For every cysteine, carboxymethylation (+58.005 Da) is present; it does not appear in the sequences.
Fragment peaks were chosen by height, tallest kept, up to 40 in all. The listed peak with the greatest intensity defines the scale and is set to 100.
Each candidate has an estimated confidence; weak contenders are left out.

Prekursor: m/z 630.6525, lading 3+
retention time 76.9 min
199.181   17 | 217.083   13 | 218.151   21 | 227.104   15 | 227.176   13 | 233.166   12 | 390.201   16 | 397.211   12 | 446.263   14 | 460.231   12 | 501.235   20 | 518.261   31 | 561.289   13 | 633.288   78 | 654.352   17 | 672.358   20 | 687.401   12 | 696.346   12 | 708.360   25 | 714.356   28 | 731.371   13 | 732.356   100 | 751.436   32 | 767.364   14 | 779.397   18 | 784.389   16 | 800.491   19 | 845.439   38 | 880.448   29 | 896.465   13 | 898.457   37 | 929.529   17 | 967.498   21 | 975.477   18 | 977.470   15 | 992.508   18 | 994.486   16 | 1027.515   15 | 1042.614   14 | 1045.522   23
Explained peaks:
218.151: y_2 +AK
390.201: y_4 +GN(+0.98)
518.261: y_5 +Q
633.288: y_6 +D
732.356: y_7 +V
845.439: y_8 +L
992.508: y_9 +F
227.176: b_2 +IL
672.358: b_6
898.457: b_8 +PE
1045.522: b_9 +F
501.235: y_5-NH3
975.477: y_9-NH3
654.352: b_6-H2O
880.448: b_8-H2O
1027.515: b_9-H2O
199.181: a_2
217.083: int. DT
227.104: int. PE
Assignment: ILTQDTPEFLVDQGN(+0.98)AK
Confidence: secure
Molecular formula: C83H132N20O30
Calculated monoisotopic mass: 1888.9418 Da
Error: -3.3 ppm
Bonds covered: 9 of 16
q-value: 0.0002
Protein: BPI fold containing family B member 1 (BPIFB1, A0A4X1T1S8)
Protein positions: 335-351

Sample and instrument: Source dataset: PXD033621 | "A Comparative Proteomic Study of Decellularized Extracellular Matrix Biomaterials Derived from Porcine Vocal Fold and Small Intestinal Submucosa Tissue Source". The sample is from Sus scrofa. Sample conditions: material: vocal fold; treatment: decellularized. Proteolytic enzyme: trypsin. The mass spectrometer used for acquisition was Orbitrap Fusion.